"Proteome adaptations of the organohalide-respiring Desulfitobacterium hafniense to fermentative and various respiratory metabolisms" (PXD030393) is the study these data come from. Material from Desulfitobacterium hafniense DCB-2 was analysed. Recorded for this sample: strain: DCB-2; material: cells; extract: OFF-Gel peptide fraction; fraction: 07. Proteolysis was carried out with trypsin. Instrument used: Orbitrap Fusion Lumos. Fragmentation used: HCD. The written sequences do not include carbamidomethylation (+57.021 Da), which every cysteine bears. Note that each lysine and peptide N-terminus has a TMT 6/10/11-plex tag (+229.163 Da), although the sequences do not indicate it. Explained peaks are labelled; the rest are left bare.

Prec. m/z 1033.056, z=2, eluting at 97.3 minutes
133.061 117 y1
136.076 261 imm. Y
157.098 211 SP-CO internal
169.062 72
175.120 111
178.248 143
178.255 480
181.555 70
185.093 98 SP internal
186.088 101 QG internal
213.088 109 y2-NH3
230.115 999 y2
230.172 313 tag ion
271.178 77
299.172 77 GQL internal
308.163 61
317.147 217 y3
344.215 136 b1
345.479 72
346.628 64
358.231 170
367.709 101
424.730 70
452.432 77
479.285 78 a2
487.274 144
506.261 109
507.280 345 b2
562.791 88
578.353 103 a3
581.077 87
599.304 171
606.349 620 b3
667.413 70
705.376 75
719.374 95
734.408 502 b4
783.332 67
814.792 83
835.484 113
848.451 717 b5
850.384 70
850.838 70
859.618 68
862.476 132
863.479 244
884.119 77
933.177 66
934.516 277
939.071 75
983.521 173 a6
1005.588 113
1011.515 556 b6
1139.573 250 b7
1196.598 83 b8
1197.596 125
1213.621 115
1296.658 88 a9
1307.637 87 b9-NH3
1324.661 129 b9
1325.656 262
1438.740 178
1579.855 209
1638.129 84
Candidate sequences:
1) NYVQNYQGQLIVVSPN, probability 99%
Theoretical neutral mass: 2064.0843 Da; Species: Desulfitobacterium hafniense; Neutral mass: 2064.097 Da; Peptide ends: one end was not made by the enzyme